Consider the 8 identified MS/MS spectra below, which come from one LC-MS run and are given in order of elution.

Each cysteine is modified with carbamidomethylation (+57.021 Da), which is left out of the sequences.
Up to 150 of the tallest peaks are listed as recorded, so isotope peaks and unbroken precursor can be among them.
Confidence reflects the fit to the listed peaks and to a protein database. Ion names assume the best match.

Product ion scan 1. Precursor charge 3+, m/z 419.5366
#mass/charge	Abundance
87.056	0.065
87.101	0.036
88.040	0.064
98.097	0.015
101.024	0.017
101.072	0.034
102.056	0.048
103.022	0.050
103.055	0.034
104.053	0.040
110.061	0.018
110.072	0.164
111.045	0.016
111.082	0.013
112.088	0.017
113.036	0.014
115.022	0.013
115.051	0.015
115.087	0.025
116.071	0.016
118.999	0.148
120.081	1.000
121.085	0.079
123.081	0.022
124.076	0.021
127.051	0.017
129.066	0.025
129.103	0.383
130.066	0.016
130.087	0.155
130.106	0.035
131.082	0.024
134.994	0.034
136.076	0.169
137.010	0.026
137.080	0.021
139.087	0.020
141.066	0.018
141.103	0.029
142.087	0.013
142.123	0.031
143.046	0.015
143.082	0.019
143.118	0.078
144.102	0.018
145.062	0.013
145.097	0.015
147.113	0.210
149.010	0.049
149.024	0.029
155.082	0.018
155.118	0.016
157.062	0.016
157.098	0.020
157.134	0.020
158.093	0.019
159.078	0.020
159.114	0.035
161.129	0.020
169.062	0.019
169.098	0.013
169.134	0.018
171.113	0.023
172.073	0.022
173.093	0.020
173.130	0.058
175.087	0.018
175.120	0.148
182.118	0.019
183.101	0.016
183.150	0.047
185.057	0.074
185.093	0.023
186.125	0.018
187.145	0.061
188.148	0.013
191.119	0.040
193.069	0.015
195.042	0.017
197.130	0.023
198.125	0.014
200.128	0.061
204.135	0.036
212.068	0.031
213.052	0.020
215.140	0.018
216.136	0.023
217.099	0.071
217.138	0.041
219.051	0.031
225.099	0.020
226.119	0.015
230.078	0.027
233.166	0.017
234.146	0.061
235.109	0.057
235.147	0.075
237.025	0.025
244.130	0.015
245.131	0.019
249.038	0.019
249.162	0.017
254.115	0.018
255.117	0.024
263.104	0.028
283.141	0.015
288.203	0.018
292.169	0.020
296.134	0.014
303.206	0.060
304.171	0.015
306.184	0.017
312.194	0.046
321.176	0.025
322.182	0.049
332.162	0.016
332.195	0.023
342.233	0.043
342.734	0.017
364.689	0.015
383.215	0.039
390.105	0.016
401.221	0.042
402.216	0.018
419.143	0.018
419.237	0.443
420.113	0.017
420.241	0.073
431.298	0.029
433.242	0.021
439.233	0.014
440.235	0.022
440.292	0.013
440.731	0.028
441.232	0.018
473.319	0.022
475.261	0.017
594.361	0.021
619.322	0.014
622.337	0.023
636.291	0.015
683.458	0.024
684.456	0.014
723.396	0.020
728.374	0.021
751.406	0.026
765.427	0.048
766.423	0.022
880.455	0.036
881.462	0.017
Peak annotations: 87.056 immonium N, 88.040 immonium D, 120.081 immonium F, 121.085 immonium F isotope, 129.103 y1-H2O+, 130.087 y1-NH3+, 130.106 y1-H2O+ isotope, 136.076 immonium Y, 137.080 immonium Y isotope, 147.113 y1+, 235.109 a2+, 263.104 b2+, 303.206 y3+, 383.215 y7++, 431.298 y4+, 440.731 y8++, 441.232 y8++ isotope, 594.361 y5+, 765.427 y7+, 880.455 y8+, 881.462 y8+ isotope
Candidates:
1. FDNDGNYKGVK, very high, 99%
Intensity explained: 38% | Neutral mass: 1255.588 Da

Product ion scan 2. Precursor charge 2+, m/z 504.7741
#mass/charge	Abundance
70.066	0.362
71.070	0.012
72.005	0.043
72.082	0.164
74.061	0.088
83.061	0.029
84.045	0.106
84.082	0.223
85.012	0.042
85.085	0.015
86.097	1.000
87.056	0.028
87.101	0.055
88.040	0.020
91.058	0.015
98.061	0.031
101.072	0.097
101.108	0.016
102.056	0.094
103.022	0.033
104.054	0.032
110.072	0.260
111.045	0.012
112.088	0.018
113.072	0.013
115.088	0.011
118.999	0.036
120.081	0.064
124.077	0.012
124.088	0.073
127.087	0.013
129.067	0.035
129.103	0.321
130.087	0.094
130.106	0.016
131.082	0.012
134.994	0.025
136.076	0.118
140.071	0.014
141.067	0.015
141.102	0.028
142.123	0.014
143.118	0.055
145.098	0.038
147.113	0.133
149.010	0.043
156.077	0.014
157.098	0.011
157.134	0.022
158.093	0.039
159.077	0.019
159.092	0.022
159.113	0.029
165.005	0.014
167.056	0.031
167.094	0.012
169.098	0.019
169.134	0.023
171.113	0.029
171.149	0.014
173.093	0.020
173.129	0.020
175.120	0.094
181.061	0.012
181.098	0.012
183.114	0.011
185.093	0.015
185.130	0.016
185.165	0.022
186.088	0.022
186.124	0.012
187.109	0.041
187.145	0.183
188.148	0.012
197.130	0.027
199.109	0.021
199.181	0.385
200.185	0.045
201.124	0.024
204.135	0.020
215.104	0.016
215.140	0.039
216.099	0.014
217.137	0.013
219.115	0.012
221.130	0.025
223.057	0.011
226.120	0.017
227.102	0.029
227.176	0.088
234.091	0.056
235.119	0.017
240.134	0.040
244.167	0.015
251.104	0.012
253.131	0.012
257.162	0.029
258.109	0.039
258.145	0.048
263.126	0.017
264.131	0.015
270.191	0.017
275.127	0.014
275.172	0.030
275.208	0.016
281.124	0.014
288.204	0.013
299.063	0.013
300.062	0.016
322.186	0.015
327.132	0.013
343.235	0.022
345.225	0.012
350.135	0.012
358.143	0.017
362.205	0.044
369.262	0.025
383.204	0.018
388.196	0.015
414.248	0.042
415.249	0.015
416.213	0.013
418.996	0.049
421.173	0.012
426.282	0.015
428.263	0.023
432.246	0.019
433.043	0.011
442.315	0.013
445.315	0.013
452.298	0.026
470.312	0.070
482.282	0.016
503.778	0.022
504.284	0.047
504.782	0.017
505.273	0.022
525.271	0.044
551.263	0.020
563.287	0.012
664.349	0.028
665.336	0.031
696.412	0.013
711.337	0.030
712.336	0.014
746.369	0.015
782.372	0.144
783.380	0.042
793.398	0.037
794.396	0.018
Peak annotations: 84.045 immonium E-H2O, 84.082 immonium K-NH3, 85.085 immonium K-NH3 isotope, 86.097 immonium L/I, 87.101 immonium L/I isotope, 101.072 immonium Q, 101.108 immonium K, 102.056 immonium E, 129.103 y1-H2O+, 130.087 y1-NH3+, 130.106 y1-H2O+ isotope, 136.076 immonium Y, 147.113 y1+, 199.181 a2+, 200.185 a2+ isotope, 227.176 b2+, 257.162 y2-H2O+, 258.109 internal AGE, 258.145 y2-NH3+, 275.172 y2+, 350.135 internal GEY, 362.205 y3+, 421.173 internal AGEY, 525.271 y4+, 711.337 y6+, 712.336 y6+ isotope, 782.372 y7+, 783.380 y7+ isotope
Candidates:
1. LIAGEYSQK, very high, 99%
Intensity explained: 47% | Neutral mass: 1007.534 Da

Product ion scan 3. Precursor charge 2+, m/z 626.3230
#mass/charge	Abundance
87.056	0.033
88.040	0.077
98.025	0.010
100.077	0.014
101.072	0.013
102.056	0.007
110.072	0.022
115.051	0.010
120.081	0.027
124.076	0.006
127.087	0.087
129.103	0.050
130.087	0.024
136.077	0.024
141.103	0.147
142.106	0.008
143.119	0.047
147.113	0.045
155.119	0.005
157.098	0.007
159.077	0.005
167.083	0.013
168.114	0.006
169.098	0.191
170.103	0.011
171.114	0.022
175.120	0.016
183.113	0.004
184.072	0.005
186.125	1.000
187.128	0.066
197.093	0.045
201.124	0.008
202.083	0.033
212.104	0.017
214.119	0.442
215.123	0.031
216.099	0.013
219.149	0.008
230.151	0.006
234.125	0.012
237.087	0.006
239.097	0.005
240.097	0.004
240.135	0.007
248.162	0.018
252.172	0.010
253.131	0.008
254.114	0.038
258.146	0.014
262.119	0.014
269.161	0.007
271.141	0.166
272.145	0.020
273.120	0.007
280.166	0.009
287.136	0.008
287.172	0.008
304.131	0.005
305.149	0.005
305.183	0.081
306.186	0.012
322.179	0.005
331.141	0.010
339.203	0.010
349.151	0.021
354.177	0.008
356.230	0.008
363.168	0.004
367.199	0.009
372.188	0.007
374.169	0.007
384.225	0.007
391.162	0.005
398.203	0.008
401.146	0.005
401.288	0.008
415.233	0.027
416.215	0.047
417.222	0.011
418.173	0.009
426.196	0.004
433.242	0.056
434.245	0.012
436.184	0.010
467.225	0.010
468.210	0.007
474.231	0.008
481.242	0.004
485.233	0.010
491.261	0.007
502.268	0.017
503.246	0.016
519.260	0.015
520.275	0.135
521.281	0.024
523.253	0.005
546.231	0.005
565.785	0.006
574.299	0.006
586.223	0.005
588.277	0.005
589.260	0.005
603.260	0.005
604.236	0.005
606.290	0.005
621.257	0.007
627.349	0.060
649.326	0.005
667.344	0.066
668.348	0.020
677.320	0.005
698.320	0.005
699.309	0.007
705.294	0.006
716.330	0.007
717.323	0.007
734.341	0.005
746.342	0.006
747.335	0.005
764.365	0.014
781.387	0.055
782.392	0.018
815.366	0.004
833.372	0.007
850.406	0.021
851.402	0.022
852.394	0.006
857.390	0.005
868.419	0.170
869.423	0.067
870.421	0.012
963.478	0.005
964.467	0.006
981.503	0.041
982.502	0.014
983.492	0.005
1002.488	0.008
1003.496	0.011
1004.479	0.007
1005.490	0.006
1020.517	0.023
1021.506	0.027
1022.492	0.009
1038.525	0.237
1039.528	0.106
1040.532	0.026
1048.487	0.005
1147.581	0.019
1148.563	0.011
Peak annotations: 87.056 a1+, 101.072 immonium Q, 120.081 immonium F, 129.103 y1-H2O+, 130.087 y1-NH3+, 143.119 internal GL-CO, 147.113 y1+, 157.098 internal VG, 159.077 internal GT, 171.114 internal GL, 183.113 internal LS-H2O, 184.072 internal SN-H2O, 186.125 a2+, 187.128 a2+ isotope, 197.093 b2-NH3+, 201.124 internal LS, 202.083 internal SN, 214.119 b2+, 215.123 b2+ isotope, 216.099 internal SQ, 230.151 y2-H2O+, 234.125 internal NF-CO, 240.135 internal GLS-H2O, 248.162 y2+, 253.131 b3-H2O+, 254.114 b3-NH3+, 258.146 internal GLS, 262.119 internal NF, 271.141 b3+, 272.145 b3+ isotope, 273.120 internal SQG, 287.136 internal QGT, 287.172 y3-H2O+, 305.183 y3+, 306.186 y3+ isotope, 331.141 internal SNF-H2O, 349.151 internal SNF, 356.230 a4+, 363.168 internal FSQ, 367.199 b4-NH3+, 372.188 internal GLSN, 374.169 internal SQGT, 384.225 b4+, 415.233 y4-H2O+, 416.215 y4-NH3+, 417.222 y4-NH3+ isotope, 426.196 y8-NH3++, 433.242 y4+, 434.245 y4+ isotope, 436.184 internal SNFS, 491.261 y9++, 502.268 y5-H2O+, 503.246 y5-NH3+, 520.275 y5+, 521.281 y5+ isotope, 667.344 y6+, 668.348 y6+ isotope, 764.365 y7-NH3+, 781.387 y7+, 782.392 y7+ isotope, 850.406 y8-H2O+, 851.402 y8-H2O+ isotope, 868.419 y8+, 869.423 y8+ isotope, 870.421 y8+ 2nd isotope, 981.503 y9+, 982.502 y9+ isotope, 1004.479 b10+, 1005.490 b10+ isotope, 1020.517 y10-H2O+, 1021.506 y10-NH3+, 1038.525 y10+, 1039.528 y10+ isotope, 1040.532 y10+ 2nd isotope
Candidates:
1. NVGLSNFSQGTK, very high, 99%
Intensity explained: 77% | Neutral mass: 1250.631 Da

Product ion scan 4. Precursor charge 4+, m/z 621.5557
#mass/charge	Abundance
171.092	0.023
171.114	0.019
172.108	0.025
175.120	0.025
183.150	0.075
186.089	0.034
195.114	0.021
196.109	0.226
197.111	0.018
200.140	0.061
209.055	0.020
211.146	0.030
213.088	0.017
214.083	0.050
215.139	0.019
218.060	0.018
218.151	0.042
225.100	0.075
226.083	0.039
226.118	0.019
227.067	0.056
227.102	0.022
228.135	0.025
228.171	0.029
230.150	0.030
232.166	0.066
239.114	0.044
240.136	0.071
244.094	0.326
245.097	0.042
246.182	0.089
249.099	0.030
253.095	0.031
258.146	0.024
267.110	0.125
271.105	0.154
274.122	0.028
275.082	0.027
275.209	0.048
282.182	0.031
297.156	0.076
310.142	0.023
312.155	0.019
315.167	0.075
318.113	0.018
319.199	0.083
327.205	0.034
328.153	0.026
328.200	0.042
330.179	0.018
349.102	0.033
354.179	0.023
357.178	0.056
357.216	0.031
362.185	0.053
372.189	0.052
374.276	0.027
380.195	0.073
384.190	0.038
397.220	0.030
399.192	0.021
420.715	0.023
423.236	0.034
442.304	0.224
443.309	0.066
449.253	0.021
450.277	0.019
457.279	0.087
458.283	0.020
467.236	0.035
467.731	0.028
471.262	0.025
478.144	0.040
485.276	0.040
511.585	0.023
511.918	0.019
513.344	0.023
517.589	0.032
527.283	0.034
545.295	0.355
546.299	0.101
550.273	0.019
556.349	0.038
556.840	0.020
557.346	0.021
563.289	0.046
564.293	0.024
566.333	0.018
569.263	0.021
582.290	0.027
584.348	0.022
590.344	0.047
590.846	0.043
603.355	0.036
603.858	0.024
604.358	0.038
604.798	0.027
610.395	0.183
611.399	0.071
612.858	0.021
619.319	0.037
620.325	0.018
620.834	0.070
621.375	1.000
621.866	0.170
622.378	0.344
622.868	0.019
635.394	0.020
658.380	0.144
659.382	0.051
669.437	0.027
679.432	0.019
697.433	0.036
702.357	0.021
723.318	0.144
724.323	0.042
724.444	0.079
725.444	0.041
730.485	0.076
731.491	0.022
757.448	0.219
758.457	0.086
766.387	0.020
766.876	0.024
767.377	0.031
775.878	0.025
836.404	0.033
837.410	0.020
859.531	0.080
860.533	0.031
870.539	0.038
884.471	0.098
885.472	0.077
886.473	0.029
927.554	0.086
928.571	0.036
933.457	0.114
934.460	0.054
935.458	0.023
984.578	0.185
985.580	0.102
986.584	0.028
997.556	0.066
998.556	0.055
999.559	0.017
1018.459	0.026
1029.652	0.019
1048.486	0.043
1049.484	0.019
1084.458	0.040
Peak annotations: 228.171 y2-H2O+, 239.114 a2+, 246.182 y2+, 249.099 b2-H2O+, 267.110 b2+, 357.216 y3-H2O+, 362.185 b3-H2O+, 380.195 b3+, 467.236 y8++, 511.585 y14+++, 511.918 y14+++ isotope, 517.589 b14+++, 563.289 y5+, 564.293 y5+ isotope, 569.263 b10++, 619.319 b5-H2O+, 620.325 b5-H2O+ isotope, 702.357 y13++, 723.318 y6+, 724.323 y6+ isotope, 766.876 y14++, 767.377 y14++ isotope, 775.878 b14++, 836.404 y7+, 837.410 y7+ isotope, 933.457 y8+, 934.460 y8+ isotope, 935.458 y8+ 2nd isotope, 1048.486 y9+, 1049.484 y9+ isotope
Candidates:
1. HEIKEEGQEGVAKDPICGMEVK, very high, 99%
Intensity explained: 15% | Neutral mass: 2482.194 Da

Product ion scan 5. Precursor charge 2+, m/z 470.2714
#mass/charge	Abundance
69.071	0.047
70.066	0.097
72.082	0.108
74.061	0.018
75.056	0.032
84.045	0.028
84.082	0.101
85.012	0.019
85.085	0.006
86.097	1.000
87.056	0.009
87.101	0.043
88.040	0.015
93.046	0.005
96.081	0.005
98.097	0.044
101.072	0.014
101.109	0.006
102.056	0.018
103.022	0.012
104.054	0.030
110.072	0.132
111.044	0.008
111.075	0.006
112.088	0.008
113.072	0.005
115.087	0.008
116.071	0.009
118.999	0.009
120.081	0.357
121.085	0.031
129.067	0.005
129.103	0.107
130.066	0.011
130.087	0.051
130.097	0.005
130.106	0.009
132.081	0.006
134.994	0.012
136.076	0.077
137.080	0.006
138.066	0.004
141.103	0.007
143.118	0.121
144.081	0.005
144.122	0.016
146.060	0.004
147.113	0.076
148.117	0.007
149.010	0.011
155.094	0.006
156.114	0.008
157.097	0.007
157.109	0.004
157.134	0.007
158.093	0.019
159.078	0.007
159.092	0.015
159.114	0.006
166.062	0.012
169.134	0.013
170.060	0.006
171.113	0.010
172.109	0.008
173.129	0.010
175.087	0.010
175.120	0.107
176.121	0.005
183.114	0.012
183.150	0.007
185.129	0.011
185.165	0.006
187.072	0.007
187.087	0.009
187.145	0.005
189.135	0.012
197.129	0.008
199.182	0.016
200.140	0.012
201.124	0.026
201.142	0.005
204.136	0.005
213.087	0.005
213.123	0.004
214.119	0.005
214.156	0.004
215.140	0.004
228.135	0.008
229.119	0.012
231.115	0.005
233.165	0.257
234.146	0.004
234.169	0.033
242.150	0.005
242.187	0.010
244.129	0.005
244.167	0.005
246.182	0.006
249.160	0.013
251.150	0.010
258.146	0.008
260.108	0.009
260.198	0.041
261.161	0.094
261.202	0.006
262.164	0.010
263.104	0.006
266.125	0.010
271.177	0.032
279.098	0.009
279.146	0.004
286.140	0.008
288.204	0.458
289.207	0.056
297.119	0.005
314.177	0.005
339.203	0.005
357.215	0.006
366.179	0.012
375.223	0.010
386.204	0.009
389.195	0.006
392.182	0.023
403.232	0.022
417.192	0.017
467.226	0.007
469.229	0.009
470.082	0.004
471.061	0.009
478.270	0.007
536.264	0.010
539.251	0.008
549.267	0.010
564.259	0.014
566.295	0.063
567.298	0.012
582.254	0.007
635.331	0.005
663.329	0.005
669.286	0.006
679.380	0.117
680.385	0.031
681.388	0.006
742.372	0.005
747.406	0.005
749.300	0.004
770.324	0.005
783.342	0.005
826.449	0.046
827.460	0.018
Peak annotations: 86.097 immonium L/I, 87.101 immonium L/I isotope, 88.040 immonium D, 112.088 immonium R-NH3, 120.081 immonium F, 121.085 immonium F isotope, 136.076 immonium Y, 137.080 immonium Y isotope, 157.109 y1-H2O+, 158.093 y1-NH3+, 175.120 y1+, 176.121 y1+ isotope, 201.124 internal DI-CO, 229.119 internal DI, 233.165 a2+, 234.169 a2+ isotope, 261.161 b2+, 262.164 b2+ isotope, 271.177 y2-NH3+, 279.098 internal YD, 288.204 y2+, 289.207 y2+ isotope, 386.204 y3-NH3+, 392.182 internal IYD, 403.232 y3+, 539.251 internal FIYD, 549.267 y4-NH3+, 566.295 y4+, 567.298 y4+ isotope, 679.380 y5+, 680.385 y5+ isotope, 681.388 y5+ 2nd isotope, 747.406 b6-H2O+, 826.449 y6+
Candidates:
1. IFIYDIR, very high, 99%
Intensity explained: 62% | Neutral mass: 938.528 Da

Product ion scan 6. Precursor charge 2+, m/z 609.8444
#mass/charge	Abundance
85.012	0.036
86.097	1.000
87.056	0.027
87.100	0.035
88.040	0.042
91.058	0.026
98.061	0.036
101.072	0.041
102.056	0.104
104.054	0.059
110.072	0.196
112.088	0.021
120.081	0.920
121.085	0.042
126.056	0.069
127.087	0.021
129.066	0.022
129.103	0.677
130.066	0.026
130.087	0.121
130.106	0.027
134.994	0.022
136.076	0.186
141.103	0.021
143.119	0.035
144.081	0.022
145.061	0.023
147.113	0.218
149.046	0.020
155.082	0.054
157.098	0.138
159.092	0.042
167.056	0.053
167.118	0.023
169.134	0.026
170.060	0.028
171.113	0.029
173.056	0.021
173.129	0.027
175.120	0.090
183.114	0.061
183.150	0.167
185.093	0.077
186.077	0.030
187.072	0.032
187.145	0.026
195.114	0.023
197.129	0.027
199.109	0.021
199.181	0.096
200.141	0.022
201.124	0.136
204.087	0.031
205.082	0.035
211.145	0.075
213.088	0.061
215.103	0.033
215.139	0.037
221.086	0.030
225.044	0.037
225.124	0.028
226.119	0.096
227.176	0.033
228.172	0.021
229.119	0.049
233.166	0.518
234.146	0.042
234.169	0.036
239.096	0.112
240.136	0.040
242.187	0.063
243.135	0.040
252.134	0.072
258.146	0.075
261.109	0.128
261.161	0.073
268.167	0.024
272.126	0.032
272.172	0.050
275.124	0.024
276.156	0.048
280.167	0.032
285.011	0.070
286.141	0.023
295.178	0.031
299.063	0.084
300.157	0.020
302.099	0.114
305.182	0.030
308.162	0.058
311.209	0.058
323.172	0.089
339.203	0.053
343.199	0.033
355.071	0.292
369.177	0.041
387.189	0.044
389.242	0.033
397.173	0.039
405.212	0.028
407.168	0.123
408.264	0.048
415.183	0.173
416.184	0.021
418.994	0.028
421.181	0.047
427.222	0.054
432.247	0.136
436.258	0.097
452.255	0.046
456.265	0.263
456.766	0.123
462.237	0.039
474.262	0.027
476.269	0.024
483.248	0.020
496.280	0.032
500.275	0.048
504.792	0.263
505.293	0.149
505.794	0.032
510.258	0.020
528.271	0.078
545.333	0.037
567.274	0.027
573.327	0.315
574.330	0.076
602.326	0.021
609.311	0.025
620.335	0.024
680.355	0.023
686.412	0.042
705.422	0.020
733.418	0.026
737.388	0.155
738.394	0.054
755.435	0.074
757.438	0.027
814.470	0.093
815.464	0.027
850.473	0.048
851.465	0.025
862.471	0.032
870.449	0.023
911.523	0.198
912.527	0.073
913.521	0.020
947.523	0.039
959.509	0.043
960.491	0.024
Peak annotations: 86.097 immonium L/I, 87.100 immonium L/I isotope, 101.072 immonium Q, 102.056 immonium E, 129.103 y1-H2O+, 130.087 y1-NH3+, 130.106 y1-H2O+ isotope, 147.113 y1+, 183.114 a2+, 226.119 internal PGA, 252.134 internal PPG, 258.146 y2-H2O+, 276.156 y2+, 280.167 a3+, 308.162 b3+, 323.172 internal PPGA, 339.203 internal PGAI, 389.242 y3+, 405.212 b4+, 427.222 internal PSLE, 436.258 internal PPGAI, 456.265 y9++, 456.766 y9++ isotope, 462.237 b5+, 476.269 y4+, 496.280 y10-NH3++, 504.792 y10++, 505.293 y10++ isotope, 505.794 y10++ 2nd isotope, 573.327 y5+, 574.330 y5+ isotope, 686.412 y6+, 814.470 y8+, 911.523 y9+, 912.527 y9+ isotope
Candidates:
1. [Gln->pyro-Glu]-QVPPGAIPSLEK, very high, 99%
Intensity explained: 40% | Neutral mass: 1217.674 Da

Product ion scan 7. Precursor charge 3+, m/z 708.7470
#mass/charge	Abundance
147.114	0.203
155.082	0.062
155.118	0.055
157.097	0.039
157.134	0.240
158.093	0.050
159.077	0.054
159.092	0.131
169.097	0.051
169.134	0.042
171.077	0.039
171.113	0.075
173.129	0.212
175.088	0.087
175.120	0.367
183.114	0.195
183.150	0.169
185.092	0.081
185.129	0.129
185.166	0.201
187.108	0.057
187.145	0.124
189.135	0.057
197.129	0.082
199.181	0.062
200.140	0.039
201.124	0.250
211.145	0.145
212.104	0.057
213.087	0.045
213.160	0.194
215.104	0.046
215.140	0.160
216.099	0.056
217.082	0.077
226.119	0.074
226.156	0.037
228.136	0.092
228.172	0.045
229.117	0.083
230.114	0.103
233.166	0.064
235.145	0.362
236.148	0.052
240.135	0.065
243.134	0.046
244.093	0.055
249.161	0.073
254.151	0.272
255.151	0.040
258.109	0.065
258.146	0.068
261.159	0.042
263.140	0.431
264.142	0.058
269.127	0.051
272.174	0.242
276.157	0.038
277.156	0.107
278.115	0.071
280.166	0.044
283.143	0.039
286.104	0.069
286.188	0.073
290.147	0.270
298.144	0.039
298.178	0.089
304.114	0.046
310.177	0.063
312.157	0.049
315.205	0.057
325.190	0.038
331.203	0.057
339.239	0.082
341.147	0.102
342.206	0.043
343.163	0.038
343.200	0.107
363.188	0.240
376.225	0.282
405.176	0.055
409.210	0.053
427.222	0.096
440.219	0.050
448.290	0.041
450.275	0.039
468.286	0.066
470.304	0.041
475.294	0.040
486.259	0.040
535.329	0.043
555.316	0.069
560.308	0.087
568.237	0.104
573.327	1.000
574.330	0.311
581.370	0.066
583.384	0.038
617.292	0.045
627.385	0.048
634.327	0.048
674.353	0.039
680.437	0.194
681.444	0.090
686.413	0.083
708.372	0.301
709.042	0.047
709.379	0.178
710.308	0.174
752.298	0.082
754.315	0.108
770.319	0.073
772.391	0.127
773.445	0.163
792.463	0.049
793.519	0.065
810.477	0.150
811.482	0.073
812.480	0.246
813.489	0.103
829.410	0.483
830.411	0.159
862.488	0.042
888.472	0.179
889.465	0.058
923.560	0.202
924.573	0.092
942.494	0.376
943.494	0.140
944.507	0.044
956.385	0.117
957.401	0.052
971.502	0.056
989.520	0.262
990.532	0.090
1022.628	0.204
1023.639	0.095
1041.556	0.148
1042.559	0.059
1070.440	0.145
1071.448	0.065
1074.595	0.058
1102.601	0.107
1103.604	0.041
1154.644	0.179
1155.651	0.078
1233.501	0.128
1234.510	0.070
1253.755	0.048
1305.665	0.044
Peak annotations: 147.114 y1+, 173.129 a2+, 183.114 b2-H2O+, 201.124 b2+, 212.104 internal SAA-H2O, 230.114 internal SAA, 240.135 internal AAP, 254.151 b3-H2O+, 258.146 y2-H2O+, 276.157 y2+, 280.166 internal SIP-H2O, 286.104 internal TDS-H2O, 298.178 internal SIP, 304.114 internal TDS, 315.205 a4+, 325.190 b4-H2O+, 339.239 internal PIK, 342.206 internal EIV, 343.200 b4+, 363.188 y3+, 427.222 internal PLSE, 468.286 internal PIKE, 486.259 y9-H2O++, 535.329 b6-H2O+, 555.316 y5-H2O+, 573.327 y5+, 574.330 y5+ isotope, 581.370 internal PIKEI, 680.437 internal PIKEIV, 681.444 internal PIKEIV isotope, 686.413 y6+, 773.445 y7+, 792.463 b8-H2O+, 810.477 b8+, 811.482 b8+ isotope, 888.472 y8+, 923.560 b9+, 971.502 y9-H2O+, 989.520 y9+, 1022.628 b10+, 1023.639 b10+ isotope, 1102.601 y10+, 1103.604 y10+ isotope
Candidates:
1. LSAAPIKEIVITDSIPLSEK, very high, 99%
Intensity explained: 35% | Neutral mass: 2123.219 Da

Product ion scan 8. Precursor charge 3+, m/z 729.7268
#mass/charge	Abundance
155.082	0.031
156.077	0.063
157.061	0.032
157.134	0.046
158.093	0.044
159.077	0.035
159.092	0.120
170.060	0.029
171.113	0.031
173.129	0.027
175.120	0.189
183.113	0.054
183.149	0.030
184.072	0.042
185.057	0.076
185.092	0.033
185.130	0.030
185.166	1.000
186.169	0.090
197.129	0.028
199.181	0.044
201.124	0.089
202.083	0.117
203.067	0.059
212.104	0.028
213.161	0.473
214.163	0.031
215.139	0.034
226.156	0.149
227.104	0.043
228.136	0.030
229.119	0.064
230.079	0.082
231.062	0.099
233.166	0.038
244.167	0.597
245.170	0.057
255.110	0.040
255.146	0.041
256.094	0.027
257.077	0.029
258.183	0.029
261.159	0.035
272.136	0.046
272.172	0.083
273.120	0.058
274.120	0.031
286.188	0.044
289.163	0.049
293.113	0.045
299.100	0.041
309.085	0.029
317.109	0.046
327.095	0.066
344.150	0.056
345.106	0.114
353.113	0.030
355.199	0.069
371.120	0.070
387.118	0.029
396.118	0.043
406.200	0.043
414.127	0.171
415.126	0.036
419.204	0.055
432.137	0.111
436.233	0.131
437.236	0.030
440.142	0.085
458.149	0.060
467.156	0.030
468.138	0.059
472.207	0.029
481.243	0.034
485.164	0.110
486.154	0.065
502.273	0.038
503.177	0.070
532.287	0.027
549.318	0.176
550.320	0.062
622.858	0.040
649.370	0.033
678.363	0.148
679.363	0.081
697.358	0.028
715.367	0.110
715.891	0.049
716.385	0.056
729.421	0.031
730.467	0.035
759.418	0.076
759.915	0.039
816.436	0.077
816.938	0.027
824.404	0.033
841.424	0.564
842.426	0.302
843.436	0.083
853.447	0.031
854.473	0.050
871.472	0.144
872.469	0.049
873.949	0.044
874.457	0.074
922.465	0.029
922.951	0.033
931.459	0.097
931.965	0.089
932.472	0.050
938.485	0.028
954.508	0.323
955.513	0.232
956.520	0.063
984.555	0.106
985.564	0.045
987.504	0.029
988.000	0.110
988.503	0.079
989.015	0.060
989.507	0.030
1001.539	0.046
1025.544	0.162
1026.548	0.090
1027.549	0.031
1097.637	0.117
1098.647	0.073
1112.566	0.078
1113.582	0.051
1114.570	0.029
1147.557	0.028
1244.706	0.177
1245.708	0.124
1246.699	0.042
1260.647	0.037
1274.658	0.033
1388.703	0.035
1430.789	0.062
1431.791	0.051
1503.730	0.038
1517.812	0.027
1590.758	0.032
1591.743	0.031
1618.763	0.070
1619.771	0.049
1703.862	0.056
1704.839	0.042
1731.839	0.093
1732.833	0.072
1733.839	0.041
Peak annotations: 159.077 internal GT, 159.092 immonium W, 184.072 internal NS-H2O, 185.092 internal PS, 185.166 a2+, 186.169 a2+ isotope, 202.083 internal NS, 203.067 internal DD-CO, 213.161 b2+, 214.163 b2+ isotope, 226.156 y2-H2O+, 227.104 internal EP, 229.119 y4-NH3++, 230.079 internal DN, 231.062 internal DD, 233.166 internal FL-CO, 244.167 y2+, 245.170 y2+ isotope, 261.159 internal FL, 274.120 internal SW, 299.100 internal DNS-H2O, 317.109 internal DNS, 344.150 internal LDD, 345.106 internal DDN, 355.199 y3-H2O+, 432.137 internal DDNS, 436.233 y8++, 472.207 internal PSGTE, 549.318 y10++, 622.858 y11++, 697.358 y7-H2O+, 715.367 y7+, 715.891 y12++, 759.418 y13++, 759.915 y13++ isotope, 816.436 y14++, 816.938 y14++ isotope, 853.447 y8-H2O+, 871.472 y8+, 872.469 y8+ isotope, 873.949 y15++, 874.457 y15++ isotope, 922.465 y16-H2O++, 922.951 y16-NH3++, 931.459 y16++, 931.965 y16++ isotope, 932.472 y16++ 2nd isotope, 984.555 y9+, 985.564 y9+ isotope, 988.000 y17++, 988.503 y17++ isotope, 1097.637 y10+, 1098.647 y10+ isotope, 1244.706 y11+, 1245.708 y11+ isotope, 1430.789 y12+, 1431.791 y12+ isotope, 1517.812 y13+
Candidates:
1. IVLDDNSWFLIRPSGTEPK, very high, 99%
Intensity explained: 50% | Neutral mass: 2186.159 Da

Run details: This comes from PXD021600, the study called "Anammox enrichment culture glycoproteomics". The study's record names Candidatus Kuenenia stuttgartensis and Candidatus Brocadia sapporoensis. Bead-beating lysis, TCA precipitation, reduction/alkylation, trypsin digestion, HLB desalting, optional ZIC glycopeptide enrichment or in-gel digestion; nanoLC C18 on Q Exactive Plus, DDA top10 (MS2 17K or 140K resolution). Experimental condition: material: enrichment culture biomass. The protease here was trypsin. The fragments were produced by HCD.